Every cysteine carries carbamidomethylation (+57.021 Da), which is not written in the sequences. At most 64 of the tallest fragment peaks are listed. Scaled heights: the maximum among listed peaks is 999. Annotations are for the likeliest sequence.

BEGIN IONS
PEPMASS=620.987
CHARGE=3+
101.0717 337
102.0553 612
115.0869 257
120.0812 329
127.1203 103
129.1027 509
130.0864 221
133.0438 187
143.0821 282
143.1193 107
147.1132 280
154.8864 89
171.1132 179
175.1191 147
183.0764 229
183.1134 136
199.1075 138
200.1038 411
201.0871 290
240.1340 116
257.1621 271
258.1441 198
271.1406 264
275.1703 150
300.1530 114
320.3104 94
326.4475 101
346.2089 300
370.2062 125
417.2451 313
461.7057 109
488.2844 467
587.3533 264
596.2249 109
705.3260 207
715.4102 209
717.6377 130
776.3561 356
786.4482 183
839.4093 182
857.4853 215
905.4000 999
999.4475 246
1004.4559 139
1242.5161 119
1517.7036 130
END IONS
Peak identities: 147.11 = y1 +K | 275.17 = y2 +Q | 346.21 = y3 +A | 417.25 = y4 +A | 488.28 = y5 +A | 587.35 = y6 +V | 715.41 = y7 +Q | 786.45 = y8 +A | 857.49 = y9 +A | 257.16 = b2 +KQ | 705.33 = b6 | 776.36 = b7 +A | 905.40 = b8 +E | 1004.46 = b9 +V | 129.10 = y1-H2O | 130.09 = y1-NH3 | 258.14 = y2-NH3 | 240.13 = b2-NH3 | 115.09 = internal AA-CO | 143.08 = internal AA | 143.12 = internal VA-CO | 171.11 = internal VA | 183.08 = internal AE-H2O | 200.10 = internal AQ | 201.09 = internal AE | 271.14 = internal AAQ | 370.21 = internal VAAQ | 101.07 = immonium Q | 102.06 = immonium E | 120.08 = immonium F
Top hit: KQDDFAAEVAAQVAAAQK, almost certain
Elemental formula: C80H129N23O28
Theoretical neutral mass: 1859.9377 Da
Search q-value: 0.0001
Neutral mass: 1859.939 Da
Order not fixed by the main ion series: K1-Q2, D3-A6

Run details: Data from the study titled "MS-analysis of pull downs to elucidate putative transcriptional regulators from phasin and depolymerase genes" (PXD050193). The sample comes from Cupriavidus necator H16. Sample conditions: strain: Re2058/pCB113 (derived from H16); material: promoter pull-down eluate from crude protein extract; medium: mineral salts medium with canola oil and urea; treatment: promoter DNA pull-down. Proteins were subjected to digestion with trypsin. Spectrometer: Q Exactive HF. Where isotope peaks gave a fragment's charge, it was converted to its singly charged m/z.